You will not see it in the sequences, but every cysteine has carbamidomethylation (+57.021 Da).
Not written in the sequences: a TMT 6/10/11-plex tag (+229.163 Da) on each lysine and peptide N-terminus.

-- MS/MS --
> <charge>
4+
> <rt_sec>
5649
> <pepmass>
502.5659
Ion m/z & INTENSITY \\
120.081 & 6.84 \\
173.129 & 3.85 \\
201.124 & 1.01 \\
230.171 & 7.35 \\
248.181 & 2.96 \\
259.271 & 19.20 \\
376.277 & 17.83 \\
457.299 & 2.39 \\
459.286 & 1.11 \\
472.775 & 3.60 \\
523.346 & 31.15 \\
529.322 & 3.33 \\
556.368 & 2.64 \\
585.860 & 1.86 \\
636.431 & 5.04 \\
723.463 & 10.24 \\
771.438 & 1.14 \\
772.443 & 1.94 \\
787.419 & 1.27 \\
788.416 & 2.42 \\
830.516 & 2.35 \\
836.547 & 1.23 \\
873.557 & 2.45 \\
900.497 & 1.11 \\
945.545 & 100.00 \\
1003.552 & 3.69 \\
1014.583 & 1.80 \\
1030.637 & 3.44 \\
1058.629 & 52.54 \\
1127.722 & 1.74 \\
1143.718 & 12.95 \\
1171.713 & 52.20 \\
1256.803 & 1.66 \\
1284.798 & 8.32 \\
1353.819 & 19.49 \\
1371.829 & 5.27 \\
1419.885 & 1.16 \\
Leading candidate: NKEDILISLFK
Confidence: 99%
Mods: only the fixed ones | Chemical formula: C85[13C]12H162N17[15N]3O24 | Calculated mass: 2006.2384 Da | Precursor error: -2.0 ppm | Taxon: Bacillus subtilis
Peak annotations:
* 120.081 = imm F
* 173.129 = internal IS-28
* 201.124 = internal IS
* 230.171 = tag ion
* 376.277 = y(1)
* 523.346 = y(2)
* 636.431 = y(3)
* 723.463 = y(4)
* 830.516 = b(3)
* 836.547 = y(5)
* 945.545 = b(4)
* 1030.637 = a(5)
* 1058.629 = b(5)
* 1143.718 = a(6)
* 1171.713 = b(6)
* 1256.803 = a(7)
* 1284.798 = b(7)
* 1353.819 = b(8)-18
* 1371.829 = b(8)

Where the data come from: Sample origin: Bacillus subtilis PY79. The sample: strain: PY79; material: mature spores; extract: high pH reversed-phase peptide fraction; fraction: 7. Proteins were subjected to digestion with trypsin. What were the spectra measured on? Orbitrap Fusion.